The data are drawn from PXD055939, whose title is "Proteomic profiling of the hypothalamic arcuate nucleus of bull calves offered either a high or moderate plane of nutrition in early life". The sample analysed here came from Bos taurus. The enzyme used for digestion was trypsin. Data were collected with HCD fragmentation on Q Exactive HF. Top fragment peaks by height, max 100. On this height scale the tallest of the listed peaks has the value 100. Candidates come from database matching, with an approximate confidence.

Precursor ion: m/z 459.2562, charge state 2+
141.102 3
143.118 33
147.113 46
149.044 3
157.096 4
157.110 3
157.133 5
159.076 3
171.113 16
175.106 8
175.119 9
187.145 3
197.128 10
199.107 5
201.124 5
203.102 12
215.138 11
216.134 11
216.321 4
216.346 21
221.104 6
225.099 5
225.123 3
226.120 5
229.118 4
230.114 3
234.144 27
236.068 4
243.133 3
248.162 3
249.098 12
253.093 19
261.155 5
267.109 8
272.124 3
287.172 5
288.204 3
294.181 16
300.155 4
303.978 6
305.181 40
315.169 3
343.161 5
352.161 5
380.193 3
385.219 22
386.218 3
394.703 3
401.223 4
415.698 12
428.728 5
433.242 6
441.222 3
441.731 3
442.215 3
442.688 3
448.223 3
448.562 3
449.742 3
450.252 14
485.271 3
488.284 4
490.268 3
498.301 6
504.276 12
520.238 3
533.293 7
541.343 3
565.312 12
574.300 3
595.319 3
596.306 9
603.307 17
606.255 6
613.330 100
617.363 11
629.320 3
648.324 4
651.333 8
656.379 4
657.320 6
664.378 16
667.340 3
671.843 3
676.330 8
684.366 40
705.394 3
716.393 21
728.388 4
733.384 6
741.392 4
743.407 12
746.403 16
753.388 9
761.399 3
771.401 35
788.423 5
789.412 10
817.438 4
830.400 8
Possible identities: {"RLDLDASK": "99%"}
Modified residues: none | Elemental formula: C38H68N12O14 | Calculated monoisotopic mass: 916.4978 Da | Error: +0.1 ppm | Intensity explained: 44% | Backbone bonds with an ion: 7 of 7 | Organism: Bos taurus
Ions assigned:
y1 147.113
y2 234.144
y3 305.181
y5 533.293
y6 648.324
y7 761.399
b3 385.219
b4 498.301
b5 613.330
b6 684.366
b7 771.401
y2-H2O 216.134
y3-H2O 287.172
b5-H2O 595.319
b5-NH3 596.306
b6-NH3 667.340
b7-H2O 753.388
a7 743.407
prec-H2O²⁺ 450.252
int(AS) 159.076
int(LD-CO) 201.124
int(LD) 229.118
int(LDA) 300.155
Probable second peptide in the scan: TTIDNLNK (2+), giving b2 203.102, y2 261.155, y4 488.284, y5 603.307, y6 716.393, y7 817.438